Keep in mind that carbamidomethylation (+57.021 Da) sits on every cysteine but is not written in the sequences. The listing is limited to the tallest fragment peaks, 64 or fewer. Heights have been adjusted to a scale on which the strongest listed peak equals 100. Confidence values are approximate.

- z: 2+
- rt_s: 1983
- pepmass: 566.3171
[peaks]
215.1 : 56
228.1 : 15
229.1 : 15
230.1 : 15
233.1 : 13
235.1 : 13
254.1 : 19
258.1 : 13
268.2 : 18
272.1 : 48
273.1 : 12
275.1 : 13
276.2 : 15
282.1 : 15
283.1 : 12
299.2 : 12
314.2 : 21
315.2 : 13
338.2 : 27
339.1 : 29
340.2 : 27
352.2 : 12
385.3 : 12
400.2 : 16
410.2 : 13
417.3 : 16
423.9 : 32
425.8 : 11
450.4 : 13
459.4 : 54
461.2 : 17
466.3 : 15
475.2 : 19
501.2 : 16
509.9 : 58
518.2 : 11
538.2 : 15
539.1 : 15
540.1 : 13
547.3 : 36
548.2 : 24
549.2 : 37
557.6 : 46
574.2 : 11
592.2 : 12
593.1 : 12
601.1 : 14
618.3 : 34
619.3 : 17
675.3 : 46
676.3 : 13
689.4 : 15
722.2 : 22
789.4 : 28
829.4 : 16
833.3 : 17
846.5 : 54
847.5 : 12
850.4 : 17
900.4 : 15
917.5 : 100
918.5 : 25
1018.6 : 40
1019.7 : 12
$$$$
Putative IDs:
  ITAGNGAFKPR: 0.99
Modifications: none
Error: +0.0 ppm
Bonds covered: 9 of 10
Protein match: Ferredoxin--NADP reductase 2 (yumC, O05268)
Position in protein: 117-127
Protein's organism: Bacillus subtilis
Specificity: one end was not made by the enzyme
Order not fixed by the main ion series: P10-R11
Assigned peaks:
- 272.1: y(2)
- 400.2: y(3)
- 547.3: y(4)
- 618.3: y(5)
- 675.3: y(6)
- 338.2: y(6)++
- 789.4: y(7)
- 846.5: y(8)
- 423.9: y(8)++
- 917.5: y(9)
- 459.4: y(9)++
- 1018.6: y(10)
- 509.9: y(10)++
- 215.1: b(2)
- 254.1: y(2)-H2O
- 829.4: y(8)-NH3
- 268.2: b(3)-H2O
- 258.1: a(3)
- 557.6: p-H2O++
- 619.3: y(5) M+1
- 676.3: y(6) M+1
- 847.5: y(8) M+1
- 918.5: y(9) M+1
- 1019.7: y(10) M+1

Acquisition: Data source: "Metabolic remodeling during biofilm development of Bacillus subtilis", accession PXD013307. The sample derives from Bacillus subtilis subsp. subtilis NCIB 3610 = ATCC 6051 = DSM 10. Sample conditions: strain: NCIB 3610; material: pellicle biofilm cells; time: 32 h. Protease for the digest: trypsin. Note that fragmentation was by HCD. Fragment m/z values are accurate only to about 0.5.